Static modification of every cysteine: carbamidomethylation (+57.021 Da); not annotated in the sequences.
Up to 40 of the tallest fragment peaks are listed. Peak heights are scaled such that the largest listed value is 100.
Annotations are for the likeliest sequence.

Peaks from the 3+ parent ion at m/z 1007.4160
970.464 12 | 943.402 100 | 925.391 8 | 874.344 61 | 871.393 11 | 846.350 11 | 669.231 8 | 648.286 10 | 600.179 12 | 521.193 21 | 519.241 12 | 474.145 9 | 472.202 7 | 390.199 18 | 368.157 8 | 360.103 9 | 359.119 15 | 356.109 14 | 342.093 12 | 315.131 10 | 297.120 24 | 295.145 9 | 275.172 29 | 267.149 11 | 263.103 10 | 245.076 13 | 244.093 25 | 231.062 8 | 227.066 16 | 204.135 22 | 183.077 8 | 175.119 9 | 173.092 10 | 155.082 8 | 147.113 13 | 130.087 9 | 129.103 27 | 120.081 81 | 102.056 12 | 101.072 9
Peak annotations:
147.11	y1 +K
204.14	y2 +G
275.17	y3 +A
390.20	y4 +D
519.24	y5 +E
648.29	y6 +E
521.19	y9²⁺ +PS[Phospho]E
315.13	b3 +EAN
871.39	b9
970.46	b10 +V
129.10	y1-H2O
130.09	y1-NH3
846.35	y8-H3PO4
943.40	y9-H3PO4
472.20	y9-H3PO4²⁺
183.08	b2-H2O
297.12	b3-H2O
368.16	b4-H2O
102.06	a1
173.09	a2
227.07	int DE-H2O
231.06	int DD
244.09	int DQ
245.08	int DE
263.10	int FD
267.15	int FF-CO
295.15	int FF
342.09	int DDE-H2O
359.12	int DQD
360.10	int DDE
474.15	int DQDD
101.07	imm(Q)
120.08	imm(F)
Proposed peptide: EANAGNKGEVFFDQDDEIPS[Phospho]EEEDAGK 90%
Mods: phosphorylation on S20 | Molecular formula: C123H183N32O55P | Monoisotopic mass: 3019.2244 Da | Error: +0.6 ppm | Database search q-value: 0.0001 | Residues whose order the peaks leave open: E1-N3, A4-E9, F11-I18, P19-E21

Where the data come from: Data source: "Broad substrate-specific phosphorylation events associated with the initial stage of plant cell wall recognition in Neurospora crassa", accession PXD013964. Organism(s): Neurospora crassa. Recorded for this sample: strain: FGSC 2489; genotype: wild type; medium: Vogel's salts, pre-grown on 2% sucrose; treatment: glucomannodextrins; dose: 2 mM; time: 2 minute; extract: IMAC phosphopeptide enrichment. Protease for the digest: trypsin. The mass spectrometer used for acquisition was Q Exactive.